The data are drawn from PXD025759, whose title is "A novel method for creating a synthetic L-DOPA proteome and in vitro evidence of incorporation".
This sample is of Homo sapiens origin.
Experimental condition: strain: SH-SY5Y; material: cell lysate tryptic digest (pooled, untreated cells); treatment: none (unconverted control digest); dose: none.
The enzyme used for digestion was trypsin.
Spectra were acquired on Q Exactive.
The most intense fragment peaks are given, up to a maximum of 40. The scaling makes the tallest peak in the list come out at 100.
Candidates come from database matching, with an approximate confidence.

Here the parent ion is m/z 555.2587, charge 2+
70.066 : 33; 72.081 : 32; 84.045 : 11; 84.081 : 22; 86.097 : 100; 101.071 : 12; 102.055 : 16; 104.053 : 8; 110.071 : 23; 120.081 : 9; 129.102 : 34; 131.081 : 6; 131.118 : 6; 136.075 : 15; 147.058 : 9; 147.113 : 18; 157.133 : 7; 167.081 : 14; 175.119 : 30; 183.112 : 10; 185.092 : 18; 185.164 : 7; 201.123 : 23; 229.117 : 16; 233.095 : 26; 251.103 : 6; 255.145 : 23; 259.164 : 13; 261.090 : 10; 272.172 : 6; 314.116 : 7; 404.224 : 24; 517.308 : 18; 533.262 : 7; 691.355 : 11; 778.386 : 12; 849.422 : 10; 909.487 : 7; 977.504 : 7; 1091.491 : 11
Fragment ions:
  175.119 y1 +R
  404.224 y3 +TQ
  517.308 y4 +I
  691.355 y5 +C[Propionamide]
  778.386 y6 +S
  849.422 y7 +A
  261.090 b2 +EM
  314.116 b3-H2O
  102.055 a1
  233.095 a2
  84.045 immonium E-H2O
  86.097 immonium L/I
  101.071 immonium Q
  104.053 immonium M
First choice: EMASC[Propionamide]ITQR (prob. 99%)
PTMs: propionamide on C5 | Elemental formula: C43H76N14O16S2 | Calculated monoisotopic mass: 1108.5005 Da | Bond coverage: 6 of 8 | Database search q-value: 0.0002 | Source protein: Pre-rRNA-processing protein TSR2 homolog (TSR2, Q969E8) | Position in protein: 110-118 | Organism: Homo sapiens | Observed mass: 1108.503 Da | Stretches of unproven order: E1-M2, T7-Q8